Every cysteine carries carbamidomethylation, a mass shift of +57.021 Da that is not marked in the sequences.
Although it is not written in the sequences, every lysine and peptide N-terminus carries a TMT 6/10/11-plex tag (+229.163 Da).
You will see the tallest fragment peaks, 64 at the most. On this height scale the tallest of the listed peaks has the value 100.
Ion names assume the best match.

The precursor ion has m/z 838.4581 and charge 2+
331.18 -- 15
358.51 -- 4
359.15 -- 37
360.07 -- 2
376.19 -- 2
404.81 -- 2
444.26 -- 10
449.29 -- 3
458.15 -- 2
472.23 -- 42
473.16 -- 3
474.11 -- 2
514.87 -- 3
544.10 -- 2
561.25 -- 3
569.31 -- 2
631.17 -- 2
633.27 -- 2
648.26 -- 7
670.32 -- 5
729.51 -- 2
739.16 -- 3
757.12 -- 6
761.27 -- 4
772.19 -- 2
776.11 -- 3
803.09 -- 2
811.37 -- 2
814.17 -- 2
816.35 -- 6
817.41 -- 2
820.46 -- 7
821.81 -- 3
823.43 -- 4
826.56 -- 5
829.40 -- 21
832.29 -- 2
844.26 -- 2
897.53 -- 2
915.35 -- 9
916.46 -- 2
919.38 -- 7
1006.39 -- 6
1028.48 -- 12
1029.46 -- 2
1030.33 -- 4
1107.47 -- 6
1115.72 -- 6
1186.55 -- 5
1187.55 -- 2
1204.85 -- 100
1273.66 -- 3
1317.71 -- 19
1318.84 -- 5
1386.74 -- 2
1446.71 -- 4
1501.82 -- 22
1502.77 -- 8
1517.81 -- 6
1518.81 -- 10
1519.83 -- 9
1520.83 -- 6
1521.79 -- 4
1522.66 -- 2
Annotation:
561.25  y5
648.26  y6 +S
761.27  y7 +I
832.29  y8 +A
919.38  y9 +S
1006.39  y10 +S
1107.47  y11 +T
1317.71  y13 +LP
359.15  b1 +E
472.23  b2 +L
569.31  b3 +P
670.32  b4 +T
915.35  b7 +SSA
1028.48  b8 +I
1273.66  b11 +SSA
1386.74  b12 +L
1501.82  b13 +D
1186.55  y12-H2O
897.53  b7-H2O
331.18  a1
444.26  a2
729.51  a5
816.35  a6
829.40  p-H2O++
360.07  b1 iso1
473.16  b2 iso1
916.46  b7 iso1
1029.46  b8 iso1
1318.84  y13 iso1
1502.77  b13 iso1
Possible sequences:
  ELPTSSAISSALDR: 99%
PTMs: only the fixed ones | Chemical formula: C68[13C]4H123N18[15N]O26 | Error: +1.5 ppm | Explained intensity: 55% | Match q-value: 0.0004 | Taxon: Homo sapiens | Stretches of unproven order: S10-A11

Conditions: organism=Homo sapiens. The sample: material: cells (streptavidin-enriched proximity-labeled proteins); genotype: doxycycline-inducible AT1R-APEX overexpression; extract: biotin-streptavidin enrichment; method: TMT multiplexed labeling, Orbitrap. The protease used was trypsin. Tandem mass spectra were obtained by CID. The fragment scans are low resolution (about ±0.5 m/z).